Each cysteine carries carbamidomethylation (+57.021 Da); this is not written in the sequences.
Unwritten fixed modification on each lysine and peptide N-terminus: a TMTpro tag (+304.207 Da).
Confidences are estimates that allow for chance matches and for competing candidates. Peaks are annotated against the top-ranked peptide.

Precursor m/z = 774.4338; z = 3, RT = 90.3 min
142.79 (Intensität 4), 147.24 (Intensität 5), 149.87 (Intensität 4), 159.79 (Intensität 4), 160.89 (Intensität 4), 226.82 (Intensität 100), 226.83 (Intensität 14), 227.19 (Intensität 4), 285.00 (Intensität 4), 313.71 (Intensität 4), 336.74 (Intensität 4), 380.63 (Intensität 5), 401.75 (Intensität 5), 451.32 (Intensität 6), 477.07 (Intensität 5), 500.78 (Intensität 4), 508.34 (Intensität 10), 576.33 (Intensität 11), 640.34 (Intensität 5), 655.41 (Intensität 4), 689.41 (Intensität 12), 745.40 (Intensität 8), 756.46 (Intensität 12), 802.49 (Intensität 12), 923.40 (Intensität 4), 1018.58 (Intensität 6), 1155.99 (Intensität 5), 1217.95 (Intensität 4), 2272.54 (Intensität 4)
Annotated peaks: 451.32: y(1)+ +K, 508.34: y(2)+ +G, 655.41: y(3)+ +F, 756.46: y(4)+ +T, 576.33: b(3)+ +EAA, 689.41: b(4)+ +I, 802.49: b(5)+ +I, 1018.58: b(7)+ +SE, 500.78: y(6)-H2O++
Peptide matches:
1) EAAIISEIDGYVTFGK (high, 99%)
Modifications: only the fixed ones
Calculated monoisotopic mass: 2320.2812 Da
Error: -0.7 ppm
Backbone bonds with an ion: 8 of 15
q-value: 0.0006
Organism: Bdellovibrio bacteriovorus
Measured neutral mass: 2320.280 Da
Order not shown by the fragments: E1-A3, S6-E7, I8-V12

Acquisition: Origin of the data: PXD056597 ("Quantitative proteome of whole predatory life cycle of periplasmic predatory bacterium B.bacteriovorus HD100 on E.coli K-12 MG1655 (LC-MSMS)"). The sample originates from Bdellovibrio bacteriovorus HD100. Experimental condition: strain: HD100 and K-12 MG1655; material: cell pellet; genotype: wild type; medium: Ca/HEPES buffer. The protease used was trypsin. The experiment used Orbitrap Fusion Lumos as its mass spectrometer.